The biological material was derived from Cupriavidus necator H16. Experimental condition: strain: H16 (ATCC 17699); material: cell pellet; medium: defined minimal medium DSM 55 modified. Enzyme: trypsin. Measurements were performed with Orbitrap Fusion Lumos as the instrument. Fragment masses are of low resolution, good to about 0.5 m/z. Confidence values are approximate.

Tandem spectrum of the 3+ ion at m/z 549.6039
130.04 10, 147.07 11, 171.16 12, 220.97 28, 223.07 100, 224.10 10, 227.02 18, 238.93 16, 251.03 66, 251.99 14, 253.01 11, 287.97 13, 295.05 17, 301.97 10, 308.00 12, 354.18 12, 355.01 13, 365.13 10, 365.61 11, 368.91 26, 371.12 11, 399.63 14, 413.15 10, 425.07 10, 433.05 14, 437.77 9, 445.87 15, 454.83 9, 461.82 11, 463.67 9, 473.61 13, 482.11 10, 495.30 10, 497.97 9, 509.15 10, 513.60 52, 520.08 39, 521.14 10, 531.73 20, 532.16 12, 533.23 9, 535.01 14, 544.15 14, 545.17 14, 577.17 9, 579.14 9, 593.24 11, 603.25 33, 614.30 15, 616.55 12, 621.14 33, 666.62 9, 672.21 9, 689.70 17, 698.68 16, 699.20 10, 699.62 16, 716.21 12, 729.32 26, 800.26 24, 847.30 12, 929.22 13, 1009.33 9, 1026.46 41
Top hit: HIGPDTPEQQHM[Oxidation]LK
ID confidence: secure
Modified residues: oxidation on M12; Theoretical neutral mass: 1645.7882 Da; Error: +1.0 ppm; Cleavages seen: 8 of 13; Protein: Glycine dehydrogenase (decarboxylating) (gcvP, Q0K5P3); Protein positions: 30-43; Neutral mass: 1645.790 Da; Residues the ladder does not order: H1-I2, P4-D5, P7-E8, H11-L13
Ions assigned:
147.07 → y1
544.15 → y4
672.21 → y5
800.26 → y6
1026.46 → y8
513.60 → y8++
698.68 → y12++
251.03 → b2
308.00 → b3
520.08 → b5
621.14 → b6
847.30 → b8
603.25 → b6-H2O
223.07 → a2
521.14 → b5 isotope